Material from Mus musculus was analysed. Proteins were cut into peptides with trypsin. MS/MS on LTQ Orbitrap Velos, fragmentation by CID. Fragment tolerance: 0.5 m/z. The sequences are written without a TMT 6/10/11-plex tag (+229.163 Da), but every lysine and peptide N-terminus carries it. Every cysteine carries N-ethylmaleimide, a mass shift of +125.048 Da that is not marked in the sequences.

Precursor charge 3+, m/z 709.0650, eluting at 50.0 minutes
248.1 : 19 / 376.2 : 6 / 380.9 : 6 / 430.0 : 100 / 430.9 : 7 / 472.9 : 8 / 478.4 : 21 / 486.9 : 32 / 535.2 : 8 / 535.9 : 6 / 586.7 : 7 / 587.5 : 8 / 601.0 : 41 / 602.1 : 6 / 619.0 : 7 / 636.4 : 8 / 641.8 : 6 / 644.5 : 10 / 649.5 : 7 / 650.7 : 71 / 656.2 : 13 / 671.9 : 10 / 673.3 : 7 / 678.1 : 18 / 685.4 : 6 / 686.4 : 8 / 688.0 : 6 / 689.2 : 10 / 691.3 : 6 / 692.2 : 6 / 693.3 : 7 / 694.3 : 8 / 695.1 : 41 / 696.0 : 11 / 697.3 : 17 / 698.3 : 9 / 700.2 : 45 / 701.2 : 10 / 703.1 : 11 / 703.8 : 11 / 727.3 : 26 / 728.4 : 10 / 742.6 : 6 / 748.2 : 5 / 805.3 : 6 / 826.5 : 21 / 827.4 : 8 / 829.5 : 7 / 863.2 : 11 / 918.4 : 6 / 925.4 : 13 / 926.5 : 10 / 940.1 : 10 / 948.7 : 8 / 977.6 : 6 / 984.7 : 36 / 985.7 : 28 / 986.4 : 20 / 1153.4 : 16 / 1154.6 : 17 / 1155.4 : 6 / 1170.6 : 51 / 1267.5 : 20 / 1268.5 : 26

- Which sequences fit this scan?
  1) GVKDNPMVVPLCNR 99%

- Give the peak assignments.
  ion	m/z
b4++	430.0
b5++	486.9
b7++	601.0
b8++	650.7
b9++	700.2
prec-H2O+++	703.1
y5	727.3
y5 isotope	728.4
b11++	805.3
y6	826.5
y6 isotope	827.4
y7	925.4
y9	1153.4
y10	1267.5

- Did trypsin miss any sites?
  Missed after K3; count 1.

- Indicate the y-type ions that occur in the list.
  y5, y6, y7, y9 and y10.

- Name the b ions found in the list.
  b4, b5, b7, b8, b9 and b11.